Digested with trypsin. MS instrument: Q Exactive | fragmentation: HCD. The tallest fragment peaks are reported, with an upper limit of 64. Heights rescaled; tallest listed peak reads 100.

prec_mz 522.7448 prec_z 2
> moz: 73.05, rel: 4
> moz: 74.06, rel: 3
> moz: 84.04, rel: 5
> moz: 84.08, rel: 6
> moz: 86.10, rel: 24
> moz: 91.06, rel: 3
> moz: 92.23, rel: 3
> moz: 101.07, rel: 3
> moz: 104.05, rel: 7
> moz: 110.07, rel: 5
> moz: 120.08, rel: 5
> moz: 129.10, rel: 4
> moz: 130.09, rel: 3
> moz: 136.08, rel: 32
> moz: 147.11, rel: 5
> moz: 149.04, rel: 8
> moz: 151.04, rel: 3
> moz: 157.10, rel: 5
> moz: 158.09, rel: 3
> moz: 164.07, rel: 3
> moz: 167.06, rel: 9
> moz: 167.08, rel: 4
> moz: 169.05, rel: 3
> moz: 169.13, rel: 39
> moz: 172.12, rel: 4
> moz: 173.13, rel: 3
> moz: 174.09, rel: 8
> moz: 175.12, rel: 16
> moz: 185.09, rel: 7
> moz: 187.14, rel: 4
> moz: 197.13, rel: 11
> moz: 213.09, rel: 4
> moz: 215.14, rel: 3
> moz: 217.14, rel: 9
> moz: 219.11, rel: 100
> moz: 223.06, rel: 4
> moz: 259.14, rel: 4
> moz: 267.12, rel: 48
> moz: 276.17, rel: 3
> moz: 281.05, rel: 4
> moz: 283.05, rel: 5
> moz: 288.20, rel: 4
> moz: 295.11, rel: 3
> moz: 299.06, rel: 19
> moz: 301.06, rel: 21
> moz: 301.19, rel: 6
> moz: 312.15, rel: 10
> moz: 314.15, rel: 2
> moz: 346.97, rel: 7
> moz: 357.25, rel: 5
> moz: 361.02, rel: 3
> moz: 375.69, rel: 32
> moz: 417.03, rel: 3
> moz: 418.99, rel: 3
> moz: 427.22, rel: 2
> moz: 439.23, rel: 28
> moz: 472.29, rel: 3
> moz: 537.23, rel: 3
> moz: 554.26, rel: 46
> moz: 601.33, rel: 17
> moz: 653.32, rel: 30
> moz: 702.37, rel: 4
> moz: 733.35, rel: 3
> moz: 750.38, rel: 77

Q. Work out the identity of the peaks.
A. 175.12 (y1 +R), 276.17 (y2 +T), 439.23 (y3 +Y), 554.26 (y4 +D), 653.32 (y5 +V), 750.38 (y6 +P), 375.69 (y6^2), 295.11 (b2 +YM), 158.09 (y1-NH3), 259.14 (y2-NH3), 537.23 (y4-NH3), 733.35 (y6-NH3), 267.12 (a2), 169.13 (internal PV-CO), 197.13 (internal PV), 312.15 (internal PVD), 74.06 (immonium T), 104.05 (immonium M), 136.08 (immonium Y)

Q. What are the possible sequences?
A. YMPVDYTR
Assignment confidence: 0.99

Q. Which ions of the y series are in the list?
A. y1, y2, y3, y4, y5 and y6.

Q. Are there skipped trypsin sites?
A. Zero.